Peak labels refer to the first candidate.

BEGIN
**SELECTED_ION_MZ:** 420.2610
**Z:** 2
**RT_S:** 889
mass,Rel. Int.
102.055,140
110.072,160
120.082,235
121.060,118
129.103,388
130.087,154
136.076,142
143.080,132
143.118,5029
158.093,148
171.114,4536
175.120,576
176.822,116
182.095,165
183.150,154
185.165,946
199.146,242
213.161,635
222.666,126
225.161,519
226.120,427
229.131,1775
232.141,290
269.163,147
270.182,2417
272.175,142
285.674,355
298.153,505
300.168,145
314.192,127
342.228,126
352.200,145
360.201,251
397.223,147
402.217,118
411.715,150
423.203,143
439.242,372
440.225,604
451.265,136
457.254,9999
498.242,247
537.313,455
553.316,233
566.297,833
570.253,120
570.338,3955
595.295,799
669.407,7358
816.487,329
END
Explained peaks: y1 (175.120), y2 (232.141), y3 (360.201), y4 (457.254), y4++ (229.131), y5 (570.338), y5++ (285.674), y6 (669.407), b2 (171.114), b3 (270.182), y1-NH3 (158.093), y4-H2O (439.242), y4-NH3 (440.225), y5-NH3 (553.316), a2 (143.118), VL-CO internal (185.165), VV internal (199.146), VL internal (213.161), PQ internal (226.120)
Sequence: AVVLPQGR
Match probability: 0.99
PTMs: none
Backbone bonds with an ion: 6 of 7

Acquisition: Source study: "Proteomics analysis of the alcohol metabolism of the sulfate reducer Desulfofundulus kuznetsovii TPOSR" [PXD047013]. The material is from Desulfofundulus sp. TPOSR. Experimental condition: strain: TPOSR (DSM 110707); genome: GCF_011393055.1; material: cells; treatment: lactate (20 mM) as electron donor; time: mid-exponential phase. Digestion enzyme: trypsin. Fragmentation: HCD; instrument: Orbitrap Exploris 480.